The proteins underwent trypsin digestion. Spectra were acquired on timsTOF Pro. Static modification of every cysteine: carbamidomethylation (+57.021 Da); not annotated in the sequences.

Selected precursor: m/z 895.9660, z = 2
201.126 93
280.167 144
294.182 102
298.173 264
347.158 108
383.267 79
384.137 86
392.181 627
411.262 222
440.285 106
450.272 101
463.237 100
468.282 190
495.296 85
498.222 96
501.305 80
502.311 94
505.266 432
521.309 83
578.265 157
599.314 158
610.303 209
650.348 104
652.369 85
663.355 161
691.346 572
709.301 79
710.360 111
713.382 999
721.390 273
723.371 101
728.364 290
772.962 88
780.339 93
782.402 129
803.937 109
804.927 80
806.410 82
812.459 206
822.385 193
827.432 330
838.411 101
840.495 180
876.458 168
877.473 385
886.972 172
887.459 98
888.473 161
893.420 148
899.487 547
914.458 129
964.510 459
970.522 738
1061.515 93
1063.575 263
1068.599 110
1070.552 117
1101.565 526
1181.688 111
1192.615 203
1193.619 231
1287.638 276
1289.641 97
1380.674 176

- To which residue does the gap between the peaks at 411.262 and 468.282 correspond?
  The spacing of 57.020 matches glycine (G), whose residue mass is 57.021.

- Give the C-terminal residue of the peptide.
  K (lysine).

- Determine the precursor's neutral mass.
  The calculation (m/z − 1.00728) × 2 returns 1789.917 Da.

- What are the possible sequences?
  1) PSLLGMEVSGVAEQVFK, 99%

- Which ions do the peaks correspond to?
  b3-H2O+ 280.167
y2+ 294.182
b3+ 298.173
a4+ 383.267
b4+ 411.262
a5+ 440.285
b5-H2O+ 450.272
b5+ 468.282
y4+ 521.309
b6+ 599.314
y5+ 650.348
b7-H2O+ 710.360
y6+ 721.390
b7+ 728.364
y15++ 803.937
b8+ 827.432
y8+ 877.473
precursor-H2O++ 886.972
precursor-NH3++ 887.459
b9+ 914.458
y9+ 964.510
y10+ 1063.575
b11+ 1070.552
y11+ 1192.615
y11+ isotope 1193.619
y13+ 1380.674

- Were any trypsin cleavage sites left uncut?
  No site was missed.

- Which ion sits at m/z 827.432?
  The identity of the m/z 827.432 peak is b8+: the first 8 residues (PSLLGMEV), charge 1+.

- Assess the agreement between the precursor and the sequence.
  -6.1 ppm, based on a calculated m/z of 895.9715.

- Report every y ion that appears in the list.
  y2, y4, y5, y6, y8, y9, y10, y11, y13 and y15.